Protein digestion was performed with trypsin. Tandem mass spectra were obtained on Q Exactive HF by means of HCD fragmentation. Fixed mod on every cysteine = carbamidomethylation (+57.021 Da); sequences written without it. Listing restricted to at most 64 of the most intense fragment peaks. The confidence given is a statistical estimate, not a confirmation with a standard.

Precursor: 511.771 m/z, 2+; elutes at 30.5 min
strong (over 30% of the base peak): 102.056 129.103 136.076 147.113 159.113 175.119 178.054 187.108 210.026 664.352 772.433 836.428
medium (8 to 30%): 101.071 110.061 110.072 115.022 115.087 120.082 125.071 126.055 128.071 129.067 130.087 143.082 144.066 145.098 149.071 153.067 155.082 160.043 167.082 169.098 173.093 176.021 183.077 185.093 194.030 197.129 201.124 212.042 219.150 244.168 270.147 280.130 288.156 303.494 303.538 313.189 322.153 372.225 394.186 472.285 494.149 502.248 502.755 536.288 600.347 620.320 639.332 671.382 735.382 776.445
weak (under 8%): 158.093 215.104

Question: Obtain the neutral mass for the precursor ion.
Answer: 1021.527 Da, i.e. (m/z − 1.00728) × 2.

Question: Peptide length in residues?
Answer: Residues: 9.

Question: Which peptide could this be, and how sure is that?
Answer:
1. SVTAQTLM(ox)R [very likely, 95%]

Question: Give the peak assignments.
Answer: {"101.071": "Imm-Q", "158.093": "y1-NH3", "159.113": "a2", "169.098": "b2-H2O", "175.119": "y1", "187.108": "b2", "270.147": "b3-H2O", "288.156": "b3", "322.153": "y2", "472.285": "y4-CH4SO", "536.288": "y4", "600.347": "y5-CH4SO", "664.352": "y5", "671.382": "y6-CH4SO", "735.382": "y6", "772.433": "y7-CH4SO", "836.428": "y7"}

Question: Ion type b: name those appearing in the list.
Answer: b2 and b3.